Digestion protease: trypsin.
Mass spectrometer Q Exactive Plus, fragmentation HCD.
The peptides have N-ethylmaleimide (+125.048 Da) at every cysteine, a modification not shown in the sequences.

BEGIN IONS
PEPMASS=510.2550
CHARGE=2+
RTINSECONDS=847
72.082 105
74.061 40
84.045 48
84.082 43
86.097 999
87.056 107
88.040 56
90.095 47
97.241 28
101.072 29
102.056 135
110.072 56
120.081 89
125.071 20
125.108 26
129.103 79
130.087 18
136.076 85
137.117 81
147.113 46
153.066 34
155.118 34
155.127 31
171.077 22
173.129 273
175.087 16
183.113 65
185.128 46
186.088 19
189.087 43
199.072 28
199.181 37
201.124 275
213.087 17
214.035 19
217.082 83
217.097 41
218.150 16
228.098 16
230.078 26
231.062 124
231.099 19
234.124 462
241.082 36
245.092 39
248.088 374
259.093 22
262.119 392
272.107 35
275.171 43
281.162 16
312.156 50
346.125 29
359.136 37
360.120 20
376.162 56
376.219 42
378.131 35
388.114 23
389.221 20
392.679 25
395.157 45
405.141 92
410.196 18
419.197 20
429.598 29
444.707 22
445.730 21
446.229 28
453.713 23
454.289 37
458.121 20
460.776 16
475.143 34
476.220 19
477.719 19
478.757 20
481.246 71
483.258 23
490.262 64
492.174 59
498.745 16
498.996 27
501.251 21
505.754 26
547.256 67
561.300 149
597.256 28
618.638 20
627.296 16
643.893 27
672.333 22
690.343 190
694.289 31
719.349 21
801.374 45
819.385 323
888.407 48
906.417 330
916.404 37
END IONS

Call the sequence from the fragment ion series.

Since the precursor at m/z 510.2550 has charge 2+, its neutral mass is 1018.495 Da.

Series: y; read from: C-terminus; start: water plus a proton (19.018):
y1 147.113: +128.095 = K
y2 218.150: +71.037 = A
y3 275.171: +57.021 = G
y4 376.219: +101.048 = T
y5 490.262: +114.043 = N
y6 561.300: +71.038 = A
y7 690.343: +129.043 = E
y8 819.385: +129.042 = E
y9 906.417: +87.032 = S
From the last y ion to the intact peptide (MH+): 113.09 = L/I

The matched peptide is LSEEANTGAK, calculated mass 1018.493 Da. Note that the steps do not separate L from I.

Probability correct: 99%
Fragment annotation:
74.061	imm(T)
84.045	imm(E-18)
84.082	imm(K-17)
86.097	imm(L/I)
87.056	imm(N)
102.056	imm(E)
129.103	y1-18
130.087	y1-17
147.113	y1
173.129	a2
183.113	b2-18
186.088	internal-AN
189.087	internal-SE-28
199.072	internal-SE-18
201.124	b2
217.082	internal-SE
218.150	y2
231.099	internal-EE-28
241.082	internal-EE-18
259.093	internal-EE
275.171	y3
312.156	b3-18
346.125	internal-SEE
376.219	y4
410.196	y8^2
444.707	y9-18^2
453.713	y9^2
490.262	y5
501.251	prec-18^2
561.300	y6
672.333	y7-18
690.343	y7
801.374	y8-18
819.385	y8
888.407	y9-18
906.417	y9